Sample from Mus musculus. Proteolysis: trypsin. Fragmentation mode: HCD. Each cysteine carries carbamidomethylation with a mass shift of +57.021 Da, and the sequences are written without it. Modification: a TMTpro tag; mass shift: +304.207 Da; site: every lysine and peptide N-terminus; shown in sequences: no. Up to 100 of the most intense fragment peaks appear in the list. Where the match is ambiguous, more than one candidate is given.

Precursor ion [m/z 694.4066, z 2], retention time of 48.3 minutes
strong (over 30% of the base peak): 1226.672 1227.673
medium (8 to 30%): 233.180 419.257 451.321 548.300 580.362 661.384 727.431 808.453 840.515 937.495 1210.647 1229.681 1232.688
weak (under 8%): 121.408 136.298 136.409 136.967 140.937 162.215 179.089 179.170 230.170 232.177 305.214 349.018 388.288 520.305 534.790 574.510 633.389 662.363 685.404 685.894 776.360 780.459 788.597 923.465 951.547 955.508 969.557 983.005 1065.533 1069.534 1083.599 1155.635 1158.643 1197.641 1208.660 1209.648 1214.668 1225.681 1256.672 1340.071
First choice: AGDLFEK (prob. 85%); else none of these (prob. 15%)
PTMs: only the fixed ones
Formula: C51[13C]14H104N10[15N]4O18
Monoisotopic mass: 1386.8004 Da
Precursor error: -1.3 ppm
Matched intensity: 33%
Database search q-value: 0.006
Precursor neutral mass: 1386.799 Da
Assigned peaks:
305.214 intact tag
451.321 y1
520.305 a3
548.300 b3
580.362 y2
633.389 a4
661.384 b4
685.404 prec-18^2+
685.894 prec-17^2+
727.431 y3
780.459 a5
808.453 b5
840.515 y4
937.495 b6